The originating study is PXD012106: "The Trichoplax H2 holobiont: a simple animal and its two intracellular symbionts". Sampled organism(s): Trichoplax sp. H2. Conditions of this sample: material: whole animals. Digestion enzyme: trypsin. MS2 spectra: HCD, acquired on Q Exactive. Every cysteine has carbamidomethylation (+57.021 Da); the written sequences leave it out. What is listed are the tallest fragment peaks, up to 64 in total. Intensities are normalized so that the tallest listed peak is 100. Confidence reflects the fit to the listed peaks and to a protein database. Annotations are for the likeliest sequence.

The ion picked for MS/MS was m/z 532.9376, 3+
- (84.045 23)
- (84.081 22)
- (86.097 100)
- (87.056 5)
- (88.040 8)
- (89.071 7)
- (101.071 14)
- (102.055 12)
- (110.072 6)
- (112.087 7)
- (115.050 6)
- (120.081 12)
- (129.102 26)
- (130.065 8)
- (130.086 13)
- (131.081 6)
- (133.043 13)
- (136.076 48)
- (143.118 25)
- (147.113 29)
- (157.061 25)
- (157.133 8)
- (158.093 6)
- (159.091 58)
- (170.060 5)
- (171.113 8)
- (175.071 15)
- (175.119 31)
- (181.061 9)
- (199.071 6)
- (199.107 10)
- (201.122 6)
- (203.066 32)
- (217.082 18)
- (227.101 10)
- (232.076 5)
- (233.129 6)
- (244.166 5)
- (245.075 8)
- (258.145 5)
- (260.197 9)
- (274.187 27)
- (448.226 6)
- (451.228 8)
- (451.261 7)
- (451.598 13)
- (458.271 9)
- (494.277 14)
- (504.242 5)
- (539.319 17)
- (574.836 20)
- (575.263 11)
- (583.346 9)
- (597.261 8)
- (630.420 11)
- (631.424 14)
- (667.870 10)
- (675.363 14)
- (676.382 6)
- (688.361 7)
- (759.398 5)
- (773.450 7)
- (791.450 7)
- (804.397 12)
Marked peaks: imm L/I = 86.097 | y1 = 175.119 | y2 = 274.187 | a2 = 143.118 | imm Q-17 = 84.045 | imm Q = 101.071 | b2 = 171.113 | b6 = 597.261 | imm D = 88.040 | imm R-17 = 112.087 | y6 = 688.361 | imm H = 110.072 | y1-17 = 158.093 | y7 = 759.398 | y4 = 504.242 | b3 = 258.145
Proposed peptide: AVSHSDIQALADDVR (firm, 99%)
Monoisotopic mass: 1595.7903 Da; Mass error: +0.4 ppm; Source protein: Ras-related protein Rab-24 (TRIADDRAFT_28357, B3S2W3)